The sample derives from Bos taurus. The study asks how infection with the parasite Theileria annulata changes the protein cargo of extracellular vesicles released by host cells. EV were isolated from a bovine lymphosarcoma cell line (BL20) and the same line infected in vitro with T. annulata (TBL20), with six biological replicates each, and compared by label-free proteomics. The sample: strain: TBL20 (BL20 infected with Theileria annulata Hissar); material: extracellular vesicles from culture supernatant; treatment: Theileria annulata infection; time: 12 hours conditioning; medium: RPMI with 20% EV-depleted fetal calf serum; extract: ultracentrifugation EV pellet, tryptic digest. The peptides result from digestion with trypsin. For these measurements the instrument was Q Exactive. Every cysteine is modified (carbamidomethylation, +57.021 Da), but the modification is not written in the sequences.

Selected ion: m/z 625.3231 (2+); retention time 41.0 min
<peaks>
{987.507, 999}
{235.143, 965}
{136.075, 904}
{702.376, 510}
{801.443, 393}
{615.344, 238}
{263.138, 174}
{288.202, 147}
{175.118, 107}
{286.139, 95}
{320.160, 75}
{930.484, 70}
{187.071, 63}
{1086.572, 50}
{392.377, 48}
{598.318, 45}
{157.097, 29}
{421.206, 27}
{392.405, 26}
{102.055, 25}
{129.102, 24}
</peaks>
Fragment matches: 175.12 -> y1 +R, 288.20 -> y2 +L, 615.34 -> y5 +PTE, 702.38 -> y6 +S, 801.44 -> y7 +V, 930.48 -> y8 +E, 987.51 -> y9 +G, 1086.57 -> y10 +V, 263.14 -> b2 +YV, 320.16 -> b3 +G, 598.32 -> y5-NH3, 235.14 -> a2, 129.10 -> int VG-CO, 157.10 -> int VG, 187.07 -> int GE, 286.14 -> int VGE, 102.06 -> imm E, 136.08 -> imm Y
Plausible peptides:
#1 YVGEVSPTELR (0.99)
Mods: none
Calculated monoisotopic mass: 1248.6350 Da
Bond coverage: 8 of 10
Protein: Solute carrier family 2, facilitated glucose transporter member 1 (SLC2A1, P27674)
Location: 143-153
Termini: one end was not made by the enzyme
Residues the ladder does not order: P7-E9